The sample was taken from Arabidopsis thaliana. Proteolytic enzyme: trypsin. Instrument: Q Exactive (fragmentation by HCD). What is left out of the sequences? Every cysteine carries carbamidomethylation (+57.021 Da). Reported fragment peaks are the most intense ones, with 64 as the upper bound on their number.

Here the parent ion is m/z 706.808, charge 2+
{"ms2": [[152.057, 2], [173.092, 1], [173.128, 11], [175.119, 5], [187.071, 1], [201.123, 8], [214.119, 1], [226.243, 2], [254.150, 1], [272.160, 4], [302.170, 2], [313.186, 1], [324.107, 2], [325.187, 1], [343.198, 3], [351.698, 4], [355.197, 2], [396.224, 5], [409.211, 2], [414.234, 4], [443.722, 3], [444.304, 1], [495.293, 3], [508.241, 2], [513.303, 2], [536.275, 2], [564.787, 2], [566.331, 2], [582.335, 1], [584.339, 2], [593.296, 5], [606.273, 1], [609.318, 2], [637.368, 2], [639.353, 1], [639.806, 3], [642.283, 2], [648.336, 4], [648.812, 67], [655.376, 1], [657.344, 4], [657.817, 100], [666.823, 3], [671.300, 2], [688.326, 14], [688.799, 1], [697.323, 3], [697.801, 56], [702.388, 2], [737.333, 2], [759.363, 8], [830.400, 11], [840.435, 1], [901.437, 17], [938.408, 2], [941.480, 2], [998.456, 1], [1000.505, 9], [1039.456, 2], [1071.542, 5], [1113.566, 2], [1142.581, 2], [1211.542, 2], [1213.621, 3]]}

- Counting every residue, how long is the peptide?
  11 residues.

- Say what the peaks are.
  657.817 [precursor-H3PO4 2+], 697.801 [precursor-H2O 2+], 175.119 [y1], 593.296 [y10-H3PO4 2+], 272.160 [a3], 351.698 [y5 2+], 443.722 [y7-H3PO4 2+], 702.388 [y5], 508.241 [y8-H3PO4 2+], 409.211 [y6 2+], 642.283 [y10 2+], 564.787 [y9-H3PO4 2+], 444.304 [y3], 187.071 [b2]

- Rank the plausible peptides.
  EGIES[+79.9663]DEEIRR [high]
Probable second peptide in the scan: TVAAAVAAAPENSNK [z=2] - 201.123 [b2], 343.198 [b4], 414.234 [b5], 513.303 [b6], 584.339 [b7], 655.376 [b8], 688.326 [y6], 759.363 [y7], 830.400 [y8], 901.437 [y9], 1000.505 [y10], 1071.542 [y11], 1142.581 [y12], 1213.621 [y13]